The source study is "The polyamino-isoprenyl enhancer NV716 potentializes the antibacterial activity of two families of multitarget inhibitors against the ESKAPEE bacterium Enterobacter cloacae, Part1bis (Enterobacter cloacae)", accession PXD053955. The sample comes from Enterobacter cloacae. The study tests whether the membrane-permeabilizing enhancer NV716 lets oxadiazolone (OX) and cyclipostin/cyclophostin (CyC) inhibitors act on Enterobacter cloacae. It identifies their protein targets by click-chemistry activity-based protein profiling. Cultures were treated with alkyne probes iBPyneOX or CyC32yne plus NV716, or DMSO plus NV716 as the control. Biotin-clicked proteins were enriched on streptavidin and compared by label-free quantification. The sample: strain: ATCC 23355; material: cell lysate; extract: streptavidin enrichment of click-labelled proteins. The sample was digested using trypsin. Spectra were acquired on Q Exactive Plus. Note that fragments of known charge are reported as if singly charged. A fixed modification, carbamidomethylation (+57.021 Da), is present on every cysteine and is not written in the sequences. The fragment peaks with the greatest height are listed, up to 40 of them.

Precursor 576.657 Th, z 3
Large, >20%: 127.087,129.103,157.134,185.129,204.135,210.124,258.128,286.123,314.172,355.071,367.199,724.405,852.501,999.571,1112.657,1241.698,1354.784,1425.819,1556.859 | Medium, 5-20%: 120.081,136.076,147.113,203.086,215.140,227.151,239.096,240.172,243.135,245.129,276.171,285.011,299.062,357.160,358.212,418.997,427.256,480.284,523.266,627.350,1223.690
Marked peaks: 147.11 is y1 +K, 204.14 is y2 +G, 367.20 is y3 +Y, 480.28 is y4 +I, 627.35 is y5 +F, 724.41 is y6 +P, 852.50 is y7 +K, 999.57 is y8 +F, 1112.66 is y9 +L, 1241.70 is y10 +E, 1354.78 is y11 +L, 1425.82 is y12 +A, 1556.86 is y13 +M, 129.10 is y1-H2O, 1223.69 is y10-H2O, 286.12 is b2-NH3, 357.16 is b3-NH3, 157.13 is internal AL-CO, 185.13 is internal AL, 203.09 is internal MA, 215.14 is internal LE-CO, 243.14 is internal LE, 245.13 is internal PF, 276.17 is internal FK, 314.17 is internal ALE, 358.21 is internal PFI, 427.26 is internal ALEL, 120.08 is immonium F, 136.08 is immonium Y
Possible peptides:
1. K(+43.01)MALELFKPFIYGK 0.70
2. (+43.01)-KMALELFKPFIYGK 0.15
Too few site-determining ions to place the modification firmly.
Species: Enterobacter cloacae